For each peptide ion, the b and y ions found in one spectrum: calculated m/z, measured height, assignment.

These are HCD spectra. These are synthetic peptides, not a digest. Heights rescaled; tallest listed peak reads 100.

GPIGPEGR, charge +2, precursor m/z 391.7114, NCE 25
155.0815 <49> b2+ | 175.1190 <1> y1+ | 229.6215 <3> y4++ | 232.1404 <5> y2+ | 258.1323 <1> y5++ |
268.1656 <8> b3+ | 314.6743 <2> y6++ | 325.1870 <8> b4+ | 361.1830 <1> y3+ | 363.2007 <9> y7++ |
458.2358 <28> y4+ | 515.2573 <100> y5+ | 551.2824 <1> b6+ | 628.3413 <33> y6+ | 725.3940 <1> y7+

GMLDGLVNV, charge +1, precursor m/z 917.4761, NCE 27
189.0692 <6> b2+ | 232.1292 <16> y2+ | 302.1533 <5> b3+ | 331.1976 <14> y3+ | 417.1802 <23> b4+ |
444.2816 <4> y4+ | 474.2017 <35> b5+ | 501.3031 <6> y5+ | 587.2858 <100> b6+ | 616.3301 <5> y6+ |
686.3542 <79> b7+ | 729.4141 <9> y7+ | 800.3971 <15> b8+

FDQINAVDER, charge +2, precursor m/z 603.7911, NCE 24
175.1190 <4> y1+ | 263.1026 <19> b2+ | 304.1616 <24> y2+ | 352.1721 <1> y6++ | 391.1612 <61> b3+ |
408.7141 <1> y7++ | 419.1885 <25> y3+ | 472.7434 <23> y8++ | 504.2453 <15> b4+ | 518.2569 <27> y4+ |
530.2569 <4> y9++ | 589.2940 <27> y5+ | 618.2882 <5> b5+ | 689.3253 <6> b6+ | 703.3369 <100> y6+ |
788.3937 <3> b7+ | 816.4210 <43> y7+ | 903.4207 <2> b8+ | 944.4796 <14> y8+ | 1032.4633 <1> b9+ |
1059.5065 <8> y9+